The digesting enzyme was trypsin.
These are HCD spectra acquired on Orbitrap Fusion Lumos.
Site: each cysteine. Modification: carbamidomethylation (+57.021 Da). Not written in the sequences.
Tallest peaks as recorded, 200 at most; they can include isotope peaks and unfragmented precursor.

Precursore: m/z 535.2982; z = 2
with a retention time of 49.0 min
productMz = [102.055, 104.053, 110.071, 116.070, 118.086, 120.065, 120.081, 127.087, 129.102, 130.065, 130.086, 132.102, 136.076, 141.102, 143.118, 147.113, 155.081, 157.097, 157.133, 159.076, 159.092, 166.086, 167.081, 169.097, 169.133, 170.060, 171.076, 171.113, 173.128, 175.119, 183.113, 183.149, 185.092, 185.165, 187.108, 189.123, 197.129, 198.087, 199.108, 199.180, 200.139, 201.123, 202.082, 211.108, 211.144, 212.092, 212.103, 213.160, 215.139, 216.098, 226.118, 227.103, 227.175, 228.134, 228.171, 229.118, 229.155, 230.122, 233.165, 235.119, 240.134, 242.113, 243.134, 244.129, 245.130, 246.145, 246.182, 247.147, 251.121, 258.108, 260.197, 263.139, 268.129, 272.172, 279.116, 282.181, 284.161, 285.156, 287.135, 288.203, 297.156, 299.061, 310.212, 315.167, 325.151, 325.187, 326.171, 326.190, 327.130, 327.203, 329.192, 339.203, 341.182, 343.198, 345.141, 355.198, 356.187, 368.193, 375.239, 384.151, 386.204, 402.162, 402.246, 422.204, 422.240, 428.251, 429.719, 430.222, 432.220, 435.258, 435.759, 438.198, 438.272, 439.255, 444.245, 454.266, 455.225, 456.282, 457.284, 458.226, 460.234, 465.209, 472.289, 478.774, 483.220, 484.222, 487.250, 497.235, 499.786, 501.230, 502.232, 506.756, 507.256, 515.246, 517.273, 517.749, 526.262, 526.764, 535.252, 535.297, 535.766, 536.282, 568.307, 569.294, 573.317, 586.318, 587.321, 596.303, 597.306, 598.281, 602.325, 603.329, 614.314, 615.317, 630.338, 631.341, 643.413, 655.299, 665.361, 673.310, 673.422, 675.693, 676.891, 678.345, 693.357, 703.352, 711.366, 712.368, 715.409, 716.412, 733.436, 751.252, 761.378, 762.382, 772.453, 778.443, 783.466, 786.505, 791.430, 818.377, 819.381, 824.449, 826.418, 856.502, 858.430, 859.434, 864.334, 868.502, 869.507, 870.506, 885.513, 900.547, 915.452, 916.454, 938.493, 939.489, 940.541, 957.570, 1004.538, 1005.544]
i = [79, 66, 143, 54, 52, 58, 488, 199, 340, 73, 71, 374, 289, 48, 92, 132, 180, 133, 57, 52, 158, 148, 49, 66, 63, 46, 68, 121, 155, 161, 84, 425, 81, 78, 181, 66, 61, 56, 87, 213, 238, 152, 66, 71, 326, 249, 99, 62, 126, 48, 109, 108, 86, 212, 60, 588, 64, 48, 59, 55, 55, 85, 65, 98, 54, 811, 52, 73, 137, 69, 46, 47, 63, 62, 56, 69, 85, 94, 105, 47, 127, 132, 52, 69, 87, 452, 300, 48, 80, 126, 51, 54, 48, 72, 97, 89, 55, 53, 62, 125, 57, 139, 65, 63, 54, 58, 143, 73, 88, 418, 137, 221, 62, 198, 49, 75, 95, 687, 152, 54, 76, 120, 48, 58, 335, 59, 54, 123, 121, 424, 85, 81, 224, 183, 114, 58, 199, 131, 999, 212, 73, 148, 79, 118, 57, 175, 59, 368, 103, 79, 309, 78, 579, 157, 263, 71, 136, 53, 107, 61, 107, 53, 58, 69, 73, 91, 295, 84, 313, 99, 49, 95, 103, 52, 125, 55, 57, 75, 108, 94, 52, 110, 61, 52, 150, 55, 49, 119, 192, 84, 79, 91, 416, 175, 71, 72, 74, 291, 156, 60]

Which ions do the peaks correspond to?
129.102,a2
132.102,y1
157.097,b2
198.087,internal GSA-H2O
216.098,internal GSA
226.118,b3-H2O
228.134,y2-H2O
229.118,y2-NH3
230.122,y2-NH3 isotope
244.129,b3
246.145,y2
247.147,y2 isotope
258.108,internal AAD
287.135,internal GSAA
297.156,b4-H2O
315.167,b4
325.187,internal PIN
326.171,internal DIP
326.190,internal PIN isotope
345.141,internal SAAD
368.193,b5-H2O
386.204,b5
438.272,y4-H2O
439.255,y4-NH3
456.282,y4
457.284,y4 isotope
483.220,b6-H2O
484.222,b6-H2O isotope
501.230,b6
502.232,b6 isotope
535.297,p 2+
586.318,a7
587.321,a7 isotope
596.303,b7-H2O
597.306,b7-H2O isotope
614.314,b7
615.317,b7 isotope
693.357,b8-H2O
711.366,b8
712.368,b8 isotope
824.449,b9
938.493,b10
939.489,b10 isotope

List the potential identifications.
VGSAADIPINI (99%)

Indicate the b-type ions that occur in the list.
b2, b3, b4, b5, b6, b7, b8, b9 and b10.

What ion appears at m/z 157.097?
m/z 157.097 is labelled b2, which refers to the first 2 residues (VG), charge 1+.

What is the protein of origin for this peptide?
Filamin-A (FLNA, P21333), residues 1965 to 1975.